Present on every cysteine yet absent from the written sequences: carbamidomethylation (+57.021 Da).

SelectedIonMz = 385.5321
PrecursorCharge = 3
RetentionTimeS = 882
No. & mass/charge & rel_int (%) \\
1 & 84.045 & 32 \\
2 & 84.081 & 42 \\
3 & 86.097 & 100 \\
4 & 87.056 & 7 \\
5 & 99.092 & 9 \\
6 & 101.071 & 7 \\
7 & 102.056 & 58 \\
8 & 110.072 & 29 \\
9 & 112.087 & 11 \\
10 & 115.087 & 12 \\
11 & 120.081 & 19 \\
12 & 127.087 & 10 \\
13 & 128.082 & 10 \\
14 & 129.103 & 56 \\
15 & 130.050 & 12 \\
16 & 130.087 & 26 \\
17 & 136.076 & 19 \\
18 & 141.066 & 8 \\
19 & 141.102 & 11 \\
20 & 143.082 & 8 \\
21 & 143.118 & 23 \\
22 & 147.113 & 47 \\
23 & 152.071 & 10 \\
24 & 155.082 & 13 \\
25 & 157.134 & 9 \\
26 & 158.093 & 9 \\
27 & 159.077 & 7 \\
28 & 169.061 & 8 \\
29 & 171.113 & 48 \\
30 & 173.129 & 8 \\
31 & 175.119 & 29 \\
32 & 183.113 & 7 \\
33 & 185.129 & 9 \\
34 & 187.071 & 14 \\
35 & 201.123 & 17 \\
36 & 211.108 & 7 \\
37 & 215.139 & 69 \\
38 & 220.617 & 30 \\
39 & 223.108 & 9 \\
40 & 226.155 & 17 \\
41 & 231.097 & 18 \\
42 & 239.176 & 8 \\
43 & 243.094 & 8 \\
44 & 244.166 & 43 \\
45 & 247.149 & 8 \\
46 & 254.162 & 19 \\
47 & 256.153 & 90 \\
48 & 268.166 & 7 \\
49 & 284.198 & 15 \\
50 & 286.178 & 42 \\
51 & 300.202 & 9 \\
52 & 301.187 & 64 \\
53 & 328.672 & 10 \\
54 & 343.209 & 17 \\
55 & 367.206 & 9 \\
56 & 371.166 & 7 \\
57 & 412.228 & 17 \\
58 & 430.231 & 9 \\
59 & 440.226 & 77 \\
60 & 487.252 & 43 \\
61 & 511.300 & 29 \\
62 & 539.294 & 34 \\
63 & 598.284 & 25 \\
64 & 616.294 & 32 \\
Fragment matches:
y1: 147.113
y2: 244.166
y3: 301.187
y4: 430.231
y5: 487.252
y6: 616.294
b2: 254.162
b4: 440.226
b4 2+: 220.617
b5: 539.294
y1-H2O: 129.103
y1-NH3: 130.087
y2-H2O: 226.155
y6-H2O: 598.284
a4: 412.228
a5: 511.300
E-H2O immonium: 84.045
K-NH3 immonium: 84.081
E immonium: 102.056
R-NH3 immonium: 112.087
Peptide call: PREGVEGEGPK (99%)
Modified residues: none
Elemental formula: C48H79N15O18
Theoretical neutral mass: 1153.5728 Da
Matched intensity: 47%
Bonds covered: 8 of 10
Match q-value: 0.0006
Protein: ATP-dependent RNA helicase glh-1 (glh-1, P34689)
Position in protein: 283-293
Species: Caenorhabditis elegans
Observed mass: 1153.574 Da
Residues whose order the peaks leave open: P1-R2, E3-G4

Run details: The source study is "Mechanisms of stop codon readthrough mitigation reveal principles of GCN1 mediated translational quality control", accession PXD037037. The study covers Caenorhabditis elegans and Homo sapiens. Cleaved with trypsin. Setup: Q Exactive HF, HCD.